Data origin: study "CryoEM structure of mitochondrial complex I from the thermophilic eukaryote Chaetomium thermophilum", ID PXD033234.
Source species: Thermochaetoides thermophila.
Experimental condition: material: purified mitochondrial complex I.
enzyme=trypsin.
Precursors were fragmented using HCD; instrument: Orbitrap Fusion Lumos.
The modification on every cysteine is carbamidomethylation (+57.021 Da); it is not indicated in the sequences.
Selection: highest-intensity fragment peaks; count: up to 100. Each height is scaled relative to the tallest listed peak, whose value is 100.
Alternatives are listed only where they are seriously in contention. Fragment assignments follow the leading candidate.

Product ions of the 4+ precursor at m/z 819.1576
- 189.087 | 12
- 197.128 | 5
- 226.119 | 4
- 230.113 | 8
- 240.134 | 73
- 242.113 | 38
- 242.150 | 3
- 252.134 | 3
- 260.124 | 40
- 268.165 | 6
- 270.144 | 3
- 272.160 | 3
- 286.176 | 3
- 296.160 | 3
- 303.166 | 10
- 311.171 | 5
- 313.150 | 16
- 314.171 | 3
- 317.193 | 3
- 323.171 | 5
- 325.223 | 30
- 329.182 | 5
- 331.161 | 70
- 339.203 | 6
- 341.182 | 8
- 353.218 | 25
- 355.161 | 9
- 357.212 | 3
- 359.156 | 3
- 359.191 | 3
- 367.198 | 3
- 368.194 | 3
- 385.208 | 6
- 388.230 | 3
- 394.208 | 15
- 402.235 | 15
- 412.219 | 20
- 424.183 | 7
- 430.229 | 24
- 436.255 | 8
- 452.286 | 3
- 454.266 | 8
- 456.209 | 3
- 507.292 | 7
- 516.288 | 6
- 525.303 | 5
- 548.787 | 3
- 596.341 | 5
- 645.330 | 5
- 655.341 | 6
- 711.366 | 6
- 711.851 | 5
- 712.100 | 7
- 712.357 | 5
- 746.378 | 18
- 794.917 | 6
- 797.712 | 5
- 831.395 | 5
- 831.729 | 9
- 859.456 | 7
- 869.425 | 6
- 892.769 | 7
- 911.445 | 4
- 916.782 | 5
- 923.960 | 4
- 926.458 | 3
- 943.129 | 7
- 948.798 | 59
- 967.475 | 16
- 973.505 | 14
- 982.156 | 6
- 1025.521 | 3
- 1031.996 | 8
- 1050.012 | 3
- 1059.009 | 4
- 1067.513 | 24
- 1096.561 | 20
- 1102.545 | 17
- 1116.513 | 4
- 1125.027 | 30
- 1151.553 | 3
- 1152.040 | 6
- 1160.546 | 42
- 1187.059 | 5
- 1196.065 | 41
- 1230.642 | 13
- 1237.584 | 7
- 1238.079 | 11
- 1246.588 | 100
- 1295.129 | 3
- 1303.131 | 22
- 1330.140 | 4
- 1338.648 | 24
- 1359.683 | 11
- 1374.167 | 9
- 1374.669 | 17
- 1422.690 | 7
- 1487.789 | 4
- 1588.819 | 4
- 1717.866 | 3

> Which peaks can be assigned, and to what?
y23(2+) = 1246.588; PAA internal = 240.134; b4 = 331.161; y27(3+) = 948.798; y21(2+) = 1160.546; y22(2+) = 1196.065; b3 = 260.124; b3-H2O = 242.113; y20(2+) = 1125.027; PAAI internal = 353.218; y19(2+) = 1067.513; y25(2+) = 1338.648; b5 = 430.229; y24(2+) = 1303.131; b5-H2O = 412.219; y7 = 746.378; y26(2+) M+1 = 1374.669; y10 = 1102.545; b4-H2O = 313.150; y17(2+) = 967.475; a5 = 402.235; y9 = 973.505; y11 = 1230.642; b2 = 189.087; y12 = 1359.683; y23-NH3(2+) = 1238.079; a4 = 303.166; y26(2+) = 1374.167; y23(3+) M+1 = 831.729; SAA internal = 230.113; PAAIT internal = 454.266; y18(2+) = 1031.996; ETK-H2O internal = 341.182; y8 = 859.456; y25(3+) = 892.769; y27(2+) = 1422.690; y23-H2O(2+) = 1237.584; y14(2+) = 794.917; y5 = 516.288; AAVP internal = 339.203; y21-NH3(2+) = 1152.040; AVP internal = 268.165; PAAITA internal = 525.303; VP internal = 197.128; y23(3+) = 831.395; y6 = 645.330; NIT-H2O internal = 311.171; y22(3+) = 797.712; NIT internal = 329.182; y22-H2O(2+) = 1187.059; y6(2+) = 323.171; y25-NH3(2+) = 1330.140; y14 = 1588.819; y13 = 1487.789; y20-NH3(2+) = 1116.513; y16(2+) = 923.960; y19-NH3(2+) = 1059.009; y4 = 388.230; y15 = 1717.866; y3 = 317.193; ETK internal = 359.191; AAV internal = 242.150; AAIT internal = 357.212; TEQ internal = 359.156; AIT internal = 286.176

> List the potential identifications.
1. TSAAVPAAITAADAESEETKEKENITEQAAAR | secure

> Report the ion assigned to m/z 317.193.
That's y3 at m/z 317.193, in other words the last 3 residues (AAR), charge 1+.

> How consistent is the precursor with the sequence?
The m/z should be 819.1575 in theory, so the error is +0.1 ppm.